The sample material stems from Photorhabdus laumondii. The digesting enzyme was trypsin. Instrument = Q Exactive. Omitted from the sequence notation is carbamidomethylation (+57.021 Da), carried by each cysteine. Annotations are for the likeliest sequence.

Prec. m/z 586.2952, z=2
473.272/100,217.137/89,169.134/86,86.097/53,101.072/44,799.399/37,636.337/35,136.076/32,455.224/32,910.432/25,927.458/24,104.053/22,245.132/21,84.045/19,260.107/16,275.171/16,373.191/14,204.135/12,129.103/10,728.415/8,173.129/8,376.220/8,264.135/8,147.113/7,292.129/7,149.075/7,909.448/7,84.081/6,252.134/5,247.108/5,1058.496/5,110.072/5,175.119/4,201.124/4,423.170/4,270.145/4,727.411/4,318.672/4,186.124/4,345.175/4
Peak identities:
ion	m/z
y1	147.113
y2	204.135
y3	275.171
y4	376.220
y5	473.272
y6	636.337
y6++	318.672
y7	799.399
y8	927.458
y9	1058.496
b2	245.132
b3	373.191
y1-H2O	129.103
y2-H2O	186.124
y8-H2O	909.448
y8-NH3	910.432
y8-H2O++	455.224
a2	217.137
internal PTA-H2O	252.134
internal MQ	260.107
internal QY-CO	264.135
internal PTA	270.145
internal QY	292.129
internal MQY	423.170
imm Q-NH3	84.045
imm K-NH3	84.081
imm L/I	86.097
imm Q	101.072
imm M	104.053
imm Y	136.076
Suggested sequence: LMQYYPTAGK
Conf.: very high, 99%
Mods: none | Formula: C54H82N12O15S | Theoretical neutral mass: 1170.5743 Da | Intensity explained: 83% | Bonds covered: 9 of 9 | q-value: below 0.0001 | Taxon: Photorhabdus laumondii | Neutral mass: 1170.576 Da